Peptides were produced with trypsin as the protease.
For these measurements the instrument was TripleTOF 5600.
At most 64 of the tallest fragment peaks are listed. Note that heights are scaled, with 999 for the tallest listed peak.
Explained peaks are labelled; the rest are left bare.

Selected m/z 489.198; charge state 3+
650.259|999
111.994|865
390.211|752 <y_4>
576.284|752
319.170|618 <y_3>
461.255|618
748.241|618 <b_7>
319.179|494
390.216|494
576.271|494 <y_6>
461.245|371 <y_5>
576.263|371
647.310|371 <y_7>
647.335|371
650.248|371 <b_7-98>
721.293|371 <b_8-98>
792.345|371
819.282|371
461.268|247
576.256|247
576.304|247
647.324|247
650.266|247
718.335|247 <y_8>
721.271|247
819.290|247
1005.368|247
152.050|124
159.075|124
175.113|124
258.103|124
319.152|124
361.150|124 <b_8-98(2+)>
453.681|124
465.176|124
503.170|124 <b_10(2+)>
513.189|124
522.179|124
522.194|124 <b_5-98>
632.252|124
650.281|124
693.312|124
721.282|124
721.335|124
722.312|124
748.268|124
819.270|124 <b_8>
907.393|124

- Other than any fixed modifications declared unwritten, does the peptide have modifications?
  Yes. To be listed: phosphorylation on S5.

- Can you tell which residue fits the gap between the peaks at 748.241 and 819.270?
  gap=71.029; residue=alanine (A); residue mass=71.037

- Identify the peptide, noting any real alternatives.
    HAEDS[+79.9663]AGAADAAGSR, very high, 99%

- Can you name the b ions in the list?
  b7, b8 and b10.

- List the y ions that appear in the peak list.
  y3, y4, y5, y6, y7 and y8.

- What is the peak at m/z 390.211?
  m/z 390.211: y_4, the last 4 residues (AGSR), charge 1+.

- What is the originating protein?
  Histone deacetylase interacting domain-containing protein (CHLRE_03g180800v5, A0A2K3DXQ9), residues 816 to 830.